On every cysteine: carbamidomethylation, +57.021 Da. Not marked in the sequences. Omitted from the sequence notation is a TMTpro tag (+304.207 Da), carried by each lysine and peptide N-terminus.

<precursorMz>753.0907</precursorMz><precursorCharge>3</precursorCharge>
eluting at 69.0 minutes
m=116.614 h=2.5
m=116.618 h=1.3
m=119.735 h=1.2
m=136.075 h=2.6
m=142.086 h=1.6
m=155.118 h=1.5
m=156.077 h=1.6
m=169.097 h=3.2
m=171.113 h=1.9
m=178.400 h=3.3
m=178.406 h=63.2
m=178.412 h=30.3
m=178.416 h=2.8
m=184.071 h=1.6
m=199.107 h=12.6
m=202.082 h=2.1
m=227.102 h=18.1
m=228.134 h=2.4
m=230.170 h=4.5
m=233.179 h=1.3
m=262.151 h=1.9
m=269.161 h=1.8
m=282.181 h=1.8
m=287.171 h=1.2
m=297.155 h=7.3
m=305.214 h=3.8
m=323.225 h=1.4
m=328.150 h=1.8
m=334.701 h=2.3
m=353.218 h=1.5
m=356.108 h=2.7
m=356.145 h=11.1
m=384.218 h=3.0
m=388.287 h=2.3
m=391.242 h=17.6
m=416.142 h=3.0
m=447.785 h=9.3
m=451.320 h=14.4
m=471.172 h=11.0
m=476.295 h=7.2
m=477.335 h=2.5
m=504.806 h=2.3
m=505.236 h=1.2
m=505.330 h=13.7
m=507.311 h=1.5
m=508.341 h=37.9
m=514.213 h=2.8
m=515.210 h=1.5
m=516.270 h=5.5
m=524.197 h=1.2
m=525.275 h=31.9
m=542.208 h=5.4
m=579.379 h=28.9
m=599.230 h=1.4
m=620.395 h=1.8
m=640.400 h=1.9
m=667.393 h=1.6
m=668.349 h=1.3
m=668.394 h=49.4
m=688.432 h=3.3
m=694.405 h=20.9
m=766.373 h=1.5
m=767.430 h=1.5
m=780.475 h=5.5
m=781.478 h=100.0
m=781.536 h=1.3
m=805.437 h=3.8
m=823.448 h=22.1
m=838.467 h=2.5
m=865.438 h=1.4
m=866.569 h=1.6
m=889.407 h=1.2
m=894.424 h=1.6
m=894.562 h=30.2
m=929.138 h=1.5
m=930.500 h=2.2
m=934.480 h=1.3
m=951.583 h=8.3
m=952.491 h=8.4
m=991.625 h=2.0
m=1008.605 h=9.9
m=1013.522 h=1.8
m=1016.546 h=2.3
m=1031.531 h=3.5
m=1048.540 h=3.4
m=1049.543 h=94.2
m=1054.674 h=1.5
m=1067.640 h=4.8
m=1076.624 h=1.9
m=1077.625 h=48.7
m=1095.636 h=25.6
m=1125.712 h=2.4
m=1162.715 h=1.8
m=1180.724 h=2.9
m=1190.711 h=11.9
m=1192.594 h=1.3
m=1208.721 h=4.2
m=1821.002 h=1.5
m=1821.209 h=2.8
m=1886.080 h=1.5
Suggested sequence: SIYLIGGSIPEEDAGK
Posterior probability: 99%
Close rivals: -
Mods: only the fixed ones
Chemical formula: C89[13C]14H167N19[15N]4O32
Theoretical neutral mass: 2256.2499 Da
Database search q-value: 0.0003
Measured neutral mass: 2256.250 Da
Peptide ends: one end was not made by the enzyme
Order not fixed by the main ion series: S1-I2
Peak assignments:
imm. Y: 136.075
IG internal: 171.113
GGS-H2O internal: 184.071
PE-CO internal: 199.107
GGS internal: 202.082
PE internal: 227.102
IGG internal: 228.134
tag ion: 305.214
PEE internal: 356.145
y1: 451.320
PEED internal: 471.172
a2: 477.335
b2: 505.330
y2: 508.341
y7-H2O^2: 516.270
y7^2: 525.275
PEEDA internal: 542.208
y3: 579.379
PEEDAG internal: 599.230
a3: 640.400
b3: 668.394
y4: 694.405
b4: 781.478
y5-H2O: 805.437
y5: 823.448
a5: 866.569
b5: 894.562
y6-H2O: 934.480
b6: 951.583
y6: 952.491
b7: 1008.605
y7-H2O: 1031.531
y7: 1049.543
a8: 1067.640
b8-H2O: 1077.625
b8: 1095.636
a9: 1180.724
b9-H2O: 1190.711
b9: 1208.721

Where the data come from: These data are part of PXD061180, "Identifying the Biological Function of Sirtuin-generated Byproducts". The sample is from Homo sapiens. Sample conditions: strain: HCT116; material: cell lysate; extract: soluble fraction after 48-58 °C heat gradient; multiplexed treatments: water control, O-acetyl-ADP-ribose, ADP-ribose, nicotinamide, NAD, AMP (1 mM each). The digest was prepared with trypsin. Spectra were acquired by HCD fragmentation; the instrument was Orbitrap Fusion Lumos.